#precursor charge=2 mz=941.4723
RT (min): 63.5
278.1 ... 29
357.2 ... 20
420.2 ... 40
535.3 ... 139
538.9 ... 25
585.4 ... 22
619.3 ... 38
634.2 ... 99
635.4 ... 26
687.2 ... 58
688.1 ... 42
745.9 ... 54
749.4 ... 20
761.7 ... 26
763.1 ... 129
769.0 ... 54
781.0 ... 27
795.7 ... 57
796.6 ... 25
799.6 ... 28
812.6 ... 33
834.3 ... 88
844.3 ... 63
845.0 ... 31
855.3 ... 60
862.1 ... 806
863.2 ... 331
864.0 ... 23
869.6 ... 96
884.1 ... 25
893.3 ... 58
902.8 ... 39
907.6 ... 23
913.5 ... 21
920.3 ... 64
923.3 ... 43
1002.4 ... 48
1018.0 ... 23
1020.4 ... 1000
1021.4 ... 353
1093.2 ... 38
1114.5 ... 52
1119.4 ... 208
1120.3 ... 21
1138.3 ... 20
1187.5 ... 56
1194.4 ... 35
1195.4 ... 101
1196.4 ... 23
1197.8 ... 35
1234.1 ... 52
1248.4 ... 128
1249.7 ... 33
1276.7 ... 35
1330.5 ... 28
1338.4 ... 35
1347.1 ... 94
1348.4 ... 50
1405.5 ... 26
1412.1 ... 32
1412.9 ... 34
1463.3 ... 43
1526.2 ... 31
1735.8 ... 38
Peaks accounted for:
420.2 → y3+
535.3 → y4+
923.3 → y7+
1020.4 → y8+
1119.4 → y9+
1248.4 → y10+
869.6 → y14++
357.2 → b3+
634.2 → b5+
763.1 → b6+
862.1 → b7+
1735.8 → b14+
1002.4 → y8-H2O+
844.3 → b7-H2O+
1330.5 → b11-NH3+
834.3 → a7+
635.4 → b5+ isotope
863.2 → b7+ isotope
1021.4 → y8+ isotope
1120.3 → y9+ isotope
Proposed peptides: {"[Carbamyl]-TLVNYEVPQFLDC[Carbamidomethyl]LK": "90%"}
Molecular formula: C85H132N20O26S; Monoisotopic mass: 1880.9342 Da; Explained intensity: 68%; Cleavages seen: 9 of 14; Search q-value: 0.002; Protein's organism: Mus musculus; Observed mass: 1880.930 Da; Stretches of unproven order: L2-V3, N4-Y5, Q9-L11, C13-L14

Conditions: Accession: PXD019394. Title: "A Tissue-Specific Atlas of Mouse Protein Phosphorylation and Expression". The sample is from Mus musculus. The sample: run type: fraction series; material: testis; extract: phosphopeptides, SCX-IMAC enrichment; fraction: 2. For digestion, trypsin was used. Setup: LTQ Orbitrap, CID. Fragment masses are of low resolution, good to about 0.5 m/z.